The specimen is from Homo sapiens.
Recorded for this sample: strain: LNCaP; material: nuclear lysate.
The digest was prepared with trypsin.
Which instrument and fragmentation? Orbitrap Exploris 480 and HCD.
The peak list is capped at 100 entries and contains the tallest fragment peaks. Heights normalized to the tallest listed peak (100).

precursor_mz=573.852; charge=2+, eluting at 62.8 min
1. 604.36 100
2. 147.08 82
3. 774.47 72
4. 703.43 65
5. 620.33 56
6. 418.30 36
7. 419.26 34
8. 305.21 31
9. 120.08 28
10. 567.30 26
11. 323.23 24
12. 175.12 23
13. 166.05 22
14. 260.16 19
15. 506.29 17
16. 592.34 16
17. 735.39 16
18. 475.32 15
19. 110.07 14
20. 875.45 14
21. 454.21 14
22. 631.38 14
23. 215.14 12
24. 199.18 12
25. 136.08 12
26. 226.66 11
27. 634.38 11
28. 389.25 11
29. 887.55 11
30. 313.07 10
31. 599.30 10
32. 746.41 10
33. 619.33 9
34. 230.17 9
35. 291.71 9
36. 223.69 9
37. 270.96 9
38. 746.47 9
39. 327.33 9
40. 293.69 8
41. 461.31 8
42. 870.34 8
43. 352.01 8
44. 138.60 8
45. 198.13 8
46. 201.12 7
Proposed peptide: (+304.21)-LGEVALLQ
Estimated confidence: almost certain, 99%
Next best: none
Modified residues: a TMTpro tag on the N-terminus; Chemical formula: C46[13C]7H92N10[15N]2O15; Cleavages seen: 7 of 7; Protein match: Coatomer subunit alpha (COPA, P53621); Protein positions: 677-684; Stretches of unproven order: none
Peak labels: 147.08 y1, 260.16 y2, 305.21 whole tag, 418.30 b1, 475.32 b2, 604.36 b3, 703.43 b4, 746.47 a5, 774.47 b5, 887.55 b6